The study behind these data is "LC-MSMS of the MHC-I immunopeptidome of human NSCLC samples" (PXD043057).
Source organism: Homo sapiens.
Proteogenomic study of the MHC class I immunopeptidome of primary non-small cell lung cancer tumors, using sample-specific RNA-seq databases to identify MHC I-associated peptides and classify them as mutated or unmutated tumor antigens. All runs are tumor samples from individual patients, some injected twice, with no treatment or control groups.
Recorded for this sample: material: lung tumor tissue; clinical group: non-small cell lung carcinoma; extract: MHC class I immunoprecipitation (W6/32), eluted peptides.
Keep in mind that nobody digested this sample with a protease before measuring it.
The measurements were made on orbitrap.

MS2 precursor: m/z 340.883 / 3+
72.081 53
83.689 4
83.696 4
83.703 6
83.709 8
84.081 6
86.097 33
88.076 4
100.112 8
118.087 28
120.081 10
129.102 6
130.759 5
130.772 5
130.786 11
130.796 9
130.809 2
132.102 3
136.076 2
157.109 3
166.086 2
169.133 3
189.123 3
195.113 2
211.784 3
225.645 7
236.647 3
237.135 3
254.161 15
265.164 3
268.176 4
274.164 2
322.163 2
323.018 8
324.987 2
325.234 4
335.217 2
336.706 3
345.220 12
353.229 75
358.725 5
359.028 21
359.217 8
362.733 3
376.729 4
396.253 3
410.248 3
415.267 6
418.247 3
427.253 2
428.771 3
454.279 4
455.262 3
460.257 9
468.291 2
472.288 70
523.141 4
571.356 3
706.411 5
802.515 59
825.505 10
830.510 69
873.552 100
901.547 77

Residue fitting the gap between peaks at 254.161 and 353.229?
The distance between the peaks is 99.068, which fits the residue mass of valine (V), 99.068.

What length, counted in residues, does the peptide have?
Length: 9 residues.

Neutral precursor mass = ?
1019.627 Da, i.e. (m/z − 1.00728) × 3.

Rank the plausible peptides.
- RPVPVPRSL: near certain

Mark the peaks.
- 353.23: b(3)
- 472.29: y(4)
- 72.08: imm. V
- 86.10: imm. L/I
- 254.16: b(2)
- 225.65: b(4)^2+
- 325.23: a(3)
- 454.28: y(4)-H2O
- 455.26: y(4)-NH3
- 236.65: y(4)^2+
- 571.36: y(5)
- 132.10: y(1)
- 237.14: b(2)-NH3
- 335.22: b(3)-H2O